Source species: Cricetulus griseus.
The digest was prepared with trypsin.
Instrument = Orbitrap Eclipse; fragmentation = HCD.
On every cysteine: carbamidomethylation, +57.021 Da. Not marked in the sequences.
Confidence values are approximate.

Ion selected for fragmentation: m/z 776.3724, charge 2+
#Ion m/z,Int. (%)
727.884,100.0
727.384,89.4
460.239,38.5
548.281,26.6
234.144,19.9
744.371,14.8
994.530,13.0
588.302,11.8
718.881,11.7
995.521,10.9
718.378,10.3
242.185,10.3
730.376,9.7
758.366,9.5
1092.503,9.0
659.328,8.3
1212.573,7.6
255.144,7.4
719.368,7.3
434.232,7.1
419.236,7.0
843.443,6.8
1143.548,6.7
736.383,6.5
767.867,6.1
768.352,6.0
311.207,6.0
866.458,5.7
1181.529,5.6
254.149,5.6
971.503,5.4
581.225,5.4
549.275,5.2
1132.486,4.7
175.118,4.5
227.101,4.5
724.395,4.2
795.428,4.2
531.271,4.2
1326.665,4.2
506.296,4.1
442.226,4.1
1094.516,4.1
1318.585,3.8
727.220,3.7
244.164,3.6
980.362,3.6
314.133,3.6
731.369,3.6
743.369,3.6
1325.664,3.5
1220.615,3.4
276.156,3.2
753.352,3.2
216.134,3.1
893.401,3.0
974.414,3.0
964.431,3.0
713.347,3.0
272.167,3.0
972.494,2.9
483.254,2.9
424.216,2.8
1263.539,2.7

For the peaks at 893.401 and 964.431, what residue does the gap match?
The spacing comes out at 71.030. That corresponds to alanine (A), residue mass 71.037.

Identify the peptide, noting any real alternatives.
{"KLS(+79.97)GDQLAAGAPESK": "99%"}

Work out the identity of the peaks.
234.144 [y2] | 460.239 [y4] | 531.271 [y5] | 588.302 [y6] | 659.328 [y7] | 730.376 [y8] | 843.443 [y9] | 971.503 [y10] | 1143.548 [y12] | 242.185 [b2] | 581.225 [b5] | 893.401 [b8] | 964.431 [b9] | 1092.503 [b11] | 1318.585 [b13] | 216.134 [y2-H2O] | 442.226 [y4-H2O] | 713.347 [y8-NH3] | 1212.573 [y13-H3PO4] | 1325.664 [y14-H3PO4] | 311.207 [b3-H3PO4] | 483.254 [b5-H3PO4] | 724.395 [b7-H3PO4] | 795.428 [b8-H3PO4] | 866.458 [b9-H3PO4] | 994.530 [b11-H3PO4] | 1220.615 [b13-H3PO4] | 727.384 [p-H3PO4 2+] | 767.867 [p-NH3 2+] | 227.101 [internal PE] | 314.133 [internal PES] | 727.884 [p-H3PO4 2+ iso1] | 1326.665 [y14-H3PO4 iso1]

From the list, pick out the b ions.
b2, b5, b8, b9, b11 and b13.

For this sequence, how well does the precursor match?
Calculated m/z: 776.3744; error: -2.5 ppm.

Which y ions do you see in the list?
y2, y4, y5, y6, y7, y8, y9, y10 and y12.

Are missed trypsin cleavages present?
1 (after K1).